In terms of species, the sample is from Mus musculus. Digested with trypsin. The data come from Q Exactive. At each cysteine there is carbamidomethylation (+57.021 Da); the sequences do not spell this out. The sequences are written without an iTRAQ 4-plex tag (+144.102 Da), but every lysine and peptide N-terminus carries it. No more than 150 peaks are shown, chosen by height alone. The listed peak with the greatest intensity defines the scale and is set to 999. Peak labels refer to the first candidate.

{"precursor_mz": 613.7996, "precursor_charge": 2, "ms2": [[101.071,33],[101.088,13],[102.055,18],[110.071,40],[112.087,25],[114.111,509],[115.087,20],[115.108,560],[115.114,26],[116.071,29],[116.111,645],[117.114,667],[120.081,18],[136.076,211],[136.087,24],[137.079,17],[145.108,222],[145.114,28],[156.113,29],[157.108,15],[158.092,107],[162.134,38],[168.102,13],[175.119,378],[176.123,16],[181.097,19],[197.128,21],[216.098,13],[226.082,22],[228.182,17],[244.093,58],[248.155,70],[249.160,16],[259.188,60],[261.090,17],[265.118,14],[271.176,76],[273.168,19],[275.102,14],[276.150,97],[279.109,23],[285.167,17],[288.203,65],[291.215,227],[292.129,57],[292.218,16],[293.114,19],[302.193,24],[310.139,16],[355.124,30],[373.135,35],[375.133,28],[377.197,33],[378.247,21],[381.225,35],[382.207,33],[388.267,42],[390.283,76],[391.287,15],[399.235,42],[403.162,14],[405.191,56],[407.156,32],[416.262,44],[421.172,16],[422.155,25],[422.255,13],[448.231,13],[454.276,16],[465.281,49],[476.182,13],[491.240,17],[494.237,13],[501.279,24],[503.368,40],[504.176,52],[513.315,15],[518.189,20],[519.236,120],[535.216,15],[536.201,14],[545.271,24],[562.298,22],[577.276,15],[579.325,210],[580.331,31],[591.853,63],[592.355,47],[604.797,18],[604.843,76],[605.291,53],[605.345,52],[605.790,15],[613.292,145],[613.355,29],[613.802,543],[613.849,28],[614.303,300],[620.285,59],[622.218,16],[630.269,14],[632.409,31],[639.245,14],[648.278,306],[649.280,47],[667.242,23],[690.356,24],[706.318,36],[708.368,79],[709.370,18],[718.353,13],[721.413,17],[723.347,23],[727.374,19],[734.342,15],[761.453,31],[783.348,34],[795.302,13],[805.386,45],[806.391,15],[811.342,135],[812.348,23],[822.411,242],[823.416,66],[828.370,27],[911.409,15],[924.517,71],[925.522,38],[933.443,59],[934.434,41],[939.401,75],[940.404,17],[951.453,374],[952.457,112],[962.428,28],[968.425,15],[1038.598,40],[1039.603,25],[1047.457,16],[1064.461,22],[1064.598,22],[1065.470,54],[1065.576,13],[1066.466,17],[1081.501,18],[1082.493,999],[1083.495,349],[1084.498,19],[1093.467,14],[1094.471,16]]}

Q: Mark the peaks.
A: 175.119 y1 | 288.203 y2 | 416.262 y3 | 579.325 y4 | 708.368 y5 | 822.411 y6 | 951.453 y7 | 276.150 b1 | 405.191 b2 | 519.236 b3 | 648.278 b4 | 811.342 b5 | 939.401 b6 | 157.108 y1-H2O | 158.092 y1-NH3 | 271.176 y2-NH3 | 399.235 y3-NH3 | 562.298 y4-NH3 | 690.356 y5-H2O | 805.386 y6-NH3 | 933.443 y7-H2O | 934.434 y7-NH3 | 630.269 b4-H2O | 248.155 a1 | 377.197 a2 | 491.240 a3 | 620.285 a4 | 783.348 a5 | 911.409 a6 | 604.797 parent-H2O^2 | 605.291 parent-NH3^2 | 613.802 parent^2 | 216.098 EN-CO internal | 226.082 EN-H2O internal | 244.093 EN internal | 265.118 EY-CO internal | 275.102 EY-H2O internal | 292.129 YQ internal | 293.114 EY internal | 355.124 ENE-H2O internal | 373.135 ENE internal | 403.162 EYQ-H2O internal | 407.156 NEY internal | 421.172 EYQ internal | 535.216 NEYQ internal | 536.201 ENEY internal | 101.071 Q immonium | 102.055 E immonium | 112.087 R-NH3 immonium | 136.076 Y immonium | 145.108 tag ion | 114.111 reporter | 115.108 reporter | 115.114 reporter | 116.111 reporter | 117.114 reporter | 137.079 Y immonium iso1 | 176.123 y1 iso1 | 249.160 a1 iso1 | 580.331 y4 iso1 | 605.790 parent-NH3^2 iso1 | 614.303 parent^2 iso1 | 649.280 b4 iso1 | 709.370 y5 iso1 | 806.391 y6-NH3 iso1 | 812.348 b5 iso1 | 823.416 y6 iso1 | 940.404 b6 iso1 | 952.457 y7 iso1

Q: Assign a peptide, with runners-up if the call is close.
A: MENEYQLR - 99%

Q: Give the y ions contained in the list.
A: y1, y2, y3, y4, y5, y6 and y7.

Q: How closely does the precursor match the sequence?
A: theoretical_mz=613.8014; error=-3.0 ppm.

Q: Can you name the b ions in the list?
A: b1, b2, b3, b4, b5 and b6.

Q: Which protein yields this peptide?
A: Cilia- and flagella-associated protein 57 (Cfap57, Q9D180), residues 712 to 719.